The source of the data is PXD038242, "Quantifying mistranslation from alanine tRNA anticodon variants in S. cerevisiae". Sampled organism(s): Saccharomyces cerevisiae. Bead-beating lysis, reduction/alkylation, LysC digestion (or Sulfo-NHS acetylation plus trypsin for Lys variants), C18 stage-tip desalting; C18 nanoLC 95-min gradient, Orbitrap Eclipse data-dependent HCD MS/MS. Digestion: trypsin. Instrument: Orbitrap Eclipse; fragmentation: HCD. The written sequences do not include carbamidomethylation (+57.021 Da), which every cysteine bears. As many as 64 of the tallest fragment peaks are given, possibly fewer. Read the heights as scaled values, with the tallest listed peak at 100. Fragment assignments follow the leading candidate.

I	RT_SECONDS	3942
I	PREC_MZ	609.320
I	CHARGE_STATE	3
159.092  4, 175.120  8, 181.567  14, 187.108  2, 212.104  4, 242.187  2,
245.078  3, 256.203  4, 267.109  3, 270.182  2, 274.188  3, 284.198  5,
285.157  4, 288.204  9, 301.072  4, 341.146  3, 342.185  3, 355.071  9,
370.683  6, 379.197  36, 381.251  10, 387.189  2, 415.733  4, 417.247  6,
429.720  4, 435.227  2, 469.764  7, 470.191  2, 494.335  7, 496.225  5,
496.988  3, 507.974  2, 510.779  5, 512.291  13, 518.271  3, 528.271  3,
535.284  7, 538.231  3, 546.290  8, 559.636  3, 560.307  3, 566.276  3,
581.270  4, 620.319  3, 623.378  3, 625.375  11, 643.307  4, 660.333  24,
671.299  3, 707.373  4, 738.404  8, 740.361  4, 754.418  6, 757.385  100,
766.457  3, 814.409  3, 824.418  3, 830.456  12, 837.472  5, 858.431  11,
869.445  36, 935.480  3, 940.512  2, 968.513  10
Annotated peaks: 175.120: y1, 212.104: internal PN, 245.078: internal ED, 256.203: internal LK[Acetyl]-CO, 284.198: internal LK[Acetyl], 288.204: y2, 341.146: internal PNE, 342.185: b3, 370.683: y6-NH3^2, 379.197: y6^2, 381.251: internal PLK[Acetyl], 417.247: y3, 429.720: y7^2, 435.227: b7^2, 470.191: internal PNEE, 494.335: internal PLK[Acetyl]L, 512.291: b4, 528.271: internal K[Acetyl]LED, 535.284: b9^2, 546.290: y4, 623.378: internal PLK[Acetyl]LE, 625.375: b5, 643.307: y5-NH3, 660.333: y5, 738.404: internal PLK[Acetyl]LED, 740.361: y6-NH3, 754.418: b6, 757.385: y6, 858.431: y7, 869.445: b7, 968.513: b8
Match: MPLK[Acetyl]LEDVTPNEELR, 90%; else [Acetyl]-MPLKLEDVTPNEELR, 5%
Mods: acetylation on K4 | Elemental formula: C79H132N20O27S | Monoisotopic mass: 1824.9292 Da | Share of listed intensity explained: 73% | Species: Saccharomyces cerevisiae | Precursor neutral mass: 1824.938 Da | Order not fixed by the main ion series: M1-L3